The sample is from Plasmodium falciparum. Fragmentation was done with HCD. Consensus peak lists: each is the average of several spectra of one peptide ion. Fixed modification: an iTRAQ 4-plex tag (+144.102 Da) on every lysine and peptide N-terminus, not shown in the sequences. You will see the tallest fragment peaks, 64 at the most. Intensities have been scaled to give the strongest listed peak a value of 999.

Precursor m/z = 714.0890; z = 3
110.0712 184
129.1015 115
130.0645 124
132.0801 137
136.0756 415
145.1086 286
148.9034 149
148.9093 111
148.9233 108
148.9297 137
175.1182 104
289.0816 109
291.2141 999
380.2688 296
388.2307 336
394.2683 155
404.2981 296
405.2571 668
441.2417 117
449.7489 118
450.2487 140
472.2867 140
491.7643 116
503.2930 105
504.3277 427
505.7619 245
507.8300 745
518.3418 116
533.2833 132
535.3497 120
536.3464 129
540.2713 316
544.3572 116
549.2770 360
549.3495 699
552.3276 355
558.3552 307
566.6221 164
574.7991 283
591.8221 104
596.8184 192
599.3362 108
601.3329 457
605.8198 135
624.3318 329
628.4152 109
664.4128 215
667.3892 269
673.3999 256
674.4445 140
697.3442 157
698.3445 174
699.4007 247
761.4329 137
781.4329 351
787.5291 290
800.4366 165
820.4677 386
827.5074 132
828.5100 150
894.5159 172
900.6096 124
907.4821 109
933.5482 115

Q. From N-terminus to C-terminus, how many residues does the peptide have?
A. 15 residues long.

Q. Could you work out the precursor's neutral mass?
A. The value is 2139.245 Da, the product of (m/z − 1.00728) and 3.

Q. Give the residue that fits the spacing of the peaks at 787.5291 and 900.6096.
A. Peak-to-peak difference 113.0805; matches leucine or isoleucine (L/I), residue mass 113.0841.

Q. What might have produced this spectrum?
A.
  KLSGIINTMINYVNK (0.99)

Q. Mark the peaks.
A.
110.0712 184 unassigned
129.1015 115 unassigned
130.0645 124 unassigned
132.0801 137 unassigned
136.0756 415 imm. Y
145.1086 286 whole tag
148.9034 149 unassigned
148.9093 111 unassigned
148.9233 108 unassigned
148.9297 137 unassigned
175.1182 104 unassigned
289.0816 109 unassigned
291.2141 999 y1
380.2688 296 unassigned
388.2307 336 y2-NH3
394.2683 155 b5²⁺
404.2981 296 unassigned
405.2571 668 y2
441.2417 117 unassigned
449.7489 118 unassigned
450.2487 140 unassigned
472.2867 140 unassigned
491.7643 116 unassigned
503.2930 105 unassigned
504.3277 427 y3
505.7619 245 unassigned
507.8300 745 b7²⁺
518.3418 116 unassigned
533.2833 132 unassigned
535.3497 120 unassigned
536.3464 129 unassigned
540.2713 316 unassigned
544.3572 116 unassigned
549.2770 360 unassigned
549.3495 699 b8-H2O²⁺
552.3276 355 unassigned
558.3552 307 b8²⁺
566.6221 164 unassigned
574.7991 283 unassigned
591.8221 104 unassigned
596.8184 192 unassigned
599.3362 108 unassigned
601.3329 457 unassigned
605.8198 135 unassigned
624.3318 329 unassigned
628.4152 109 unassigned
664.4128 215 unassigned
667.3892 269 y4
673.3999 256 unassigned
674.4445 140 b4
697.3442 157 unassigned
698.3445 174 unassigned
699.4007 247 unassigned
761.4329 137 unassigned
781.4329 351 y5
787.5291 290 b5
800.4366 165 unassigned
820.4677 386 unassigned
827.5074 132 unassigned
828.5100 150 unassigned
894.5159 172 y6
900.6096 124 b6
907.4821 109 unassigned
933.5482 115 unassigned